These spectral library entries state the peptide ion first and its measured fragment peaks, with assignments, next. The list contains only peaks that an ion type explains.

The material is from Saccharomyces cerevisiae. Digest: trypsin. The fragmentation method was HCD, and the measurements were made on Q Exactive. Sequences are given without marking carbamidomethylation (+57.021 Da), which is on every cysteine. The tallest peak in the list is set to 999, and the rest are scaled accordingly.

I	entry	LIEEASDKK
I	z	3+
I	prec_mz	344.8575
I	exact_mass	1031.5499
m/z	I(rel)	annotation
84.045	74	imm E-H2O
84.082	139	imm K-NH3
86.097	999	imm L/I
102.055	43	imm E
129.103	198	y1-H2O
129.595	15	y2-NH3(2+)
130.087	55	y1-NH3
131.082	32	int(AS-CO)
147.113	168	y1
159.076	21	int(AS)
199.181	226	a2
215.140	90	int(IE-CO)
227.176	32	b2
231.098	41	int(EE-CO)
241.083	47	int(EE-H2O)
243.134	69	int(IE)
244.130	24	int(DK)
259.091	23	int(EE)
274.655	31	y5(2+)
275.208	150	y2
330.170	29	y6-H2O(2+)
394.693	180	y7-H2O(2+)
403.695	18	y7(2+)
460.241	40	y8(2+)
477.268	71	y4
548.305	83	y5
659.334	16	y6-H2O
677.346	91	y6
806.392	53	y7
$$$$
Assignment confidence: 99%

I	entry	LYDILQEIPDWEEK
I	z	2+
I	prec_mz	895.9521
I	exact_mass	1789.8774
m/z	I(rel)	annotation
136.076	182	imm Y
201.123	102	int(DI-CO)
229.118	96	int(DI)
242.151	80	int(LQ)
249.160	207	a2
276.159	49	y2
277.154	134	b2
342.202	170	int(DIL)
371.193	79	int(LQE)
392.182	783	b3
405.196	63	y3
477.271	175	a4
484.276	89	int(ILQE)
505.266	218	b4
528.210	86	int(PDWE)
591.278	211	y4
618.349	71	b5
657.248	67	int(PDWEE)
803.359	999	y6
875.446	99	b7
916.438	277	y7
1027.464	73	y8-H2O
1045.489	290	y8
1156.526	225	y9-NH3
1173.550	178	y9
1286.636	278	y10
1399.704	67	y11
1514.732	110	y12
$$$$
Assignment confidence: 99%

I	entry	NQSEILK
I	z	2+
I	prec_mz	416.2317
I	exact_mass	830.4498
m/z	I(rel)	annotation
60.045	71	imm S
84.045	261	imm E-H2O
84.082	551	imm K-NH3
86.097	999	imm L/I
87.056	262	a1
101.072	128	imm Q
102.056	144	imm E
129.103	838	y1-H2O
130.087	296	y1-NH3
147.113	665	y1
226.083	110	b2-NH3
243.111	88	b2
260.197	324	y2
373.280	98	y3
502.326	72	y4
589.357	272	y5
$$$$
Assignment confidence: 99%

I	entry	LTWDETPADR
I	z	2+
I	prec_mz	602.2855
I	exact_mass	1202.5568
m/z	I(rel)	annotation
84.045	74	imm E-H2O
86.097	999	imm L/I
102.056	68	imm E
159.092	309	imm W
175.119	308	y1
187.145	173	a2
197.129	147	b2-H2O
199.108	57	int(TP)
215.139	108	b2
344.157	56	y3-NH3
361.183	237	y3
458.236	175	y4
486.706	124	y8-NH3(2+)
495.221	55	y8(2+)
559.283	133	y5
688.322	140	y6
803.352	297	y7
989.436	217	y8
$$$$
Assignment confidence: 99%